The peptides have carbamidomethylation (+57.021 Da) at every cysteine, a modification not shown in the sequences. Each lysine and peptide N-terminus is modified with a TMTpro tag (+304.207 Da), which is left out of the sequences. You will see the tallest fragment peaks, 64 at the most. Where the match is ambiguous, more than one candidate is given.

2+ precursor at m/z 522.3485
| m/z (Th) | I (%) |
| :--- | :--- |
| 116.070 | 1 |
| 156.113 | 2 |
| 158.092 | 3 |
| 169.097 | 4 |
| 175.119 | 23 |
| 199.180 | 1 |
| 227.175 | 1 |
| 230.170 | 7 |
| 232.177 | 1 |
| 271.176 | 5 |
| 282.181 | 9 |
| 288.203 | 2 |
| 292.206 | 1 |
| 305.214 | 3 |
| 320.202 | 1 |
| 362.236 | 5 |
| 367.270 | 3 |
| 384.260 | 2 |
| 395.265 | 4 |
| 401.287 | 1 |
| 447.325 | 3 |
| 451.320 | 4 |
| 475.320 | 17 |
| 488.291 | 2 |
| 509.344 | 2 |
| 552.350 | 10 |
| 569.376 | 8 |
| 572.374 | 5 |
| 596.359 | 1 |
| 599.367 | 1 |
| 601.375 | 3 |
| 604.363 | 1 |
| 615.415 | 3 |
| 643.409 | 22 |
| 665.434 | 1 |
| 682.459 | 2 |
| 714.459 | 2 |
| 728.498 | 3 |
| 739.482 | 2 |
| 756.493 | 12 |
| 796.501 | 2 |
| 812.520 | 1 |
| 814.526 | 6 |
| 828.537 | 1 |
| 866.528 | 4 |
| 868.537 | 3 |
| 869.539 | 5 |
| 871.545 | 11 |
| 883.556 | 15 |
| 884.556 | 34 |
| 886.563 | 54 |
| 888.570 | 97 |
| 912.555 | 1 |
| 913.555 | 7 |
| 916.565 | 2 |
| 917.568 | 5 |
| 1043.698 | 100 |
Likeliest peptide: GLPALLR - probable; else GIPALLR - unlikely
I/L variants: identical fragment masses.
Modifications: only the fixed ones | Precursor mass error: +0.1 ppm | Share of listed intensity explained: 27% | Bond coverage: 6 of 6 | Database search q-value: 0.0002 | Measured neutral mass: 1042.682 Da | Order not shown by the fragments: none
Labelled peaks, taking the likeliest candidate: 158.092 y(1)-NH3+; 175.119 y(1)+; 271.176 y(2)-NH3+; 282.181 LPA internal; 288.203 y(2)+; 305.214 tag ion; 362.236 b(1)+; 384.260 y(3)-NH3+; 395.265 LPAL internal; 401.287 y(3)+; 447.325 a(2)+; 475.320 b(2)+; 552.350 y(5)-NH3+; 569.376 y(5)+; 572.374 b(3)+; 615.415 a(4)+; 643.409 b(4)+; 665.434 y(6)-NH3+; 682.459 y(6)+; 728.498 a(5)+; 756.493 b(5)+

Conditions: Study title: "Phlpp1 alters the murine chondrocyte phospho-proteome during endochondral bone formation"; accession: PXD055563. The sample under study is from Mus musculus. Experimental condition: material: chondrocytes; extract: total protein (unenriched); fraction: 05. Enzyme used for proteolysis: trypsin. Instrument for these spectra: Orbitrap Fusion Lumos.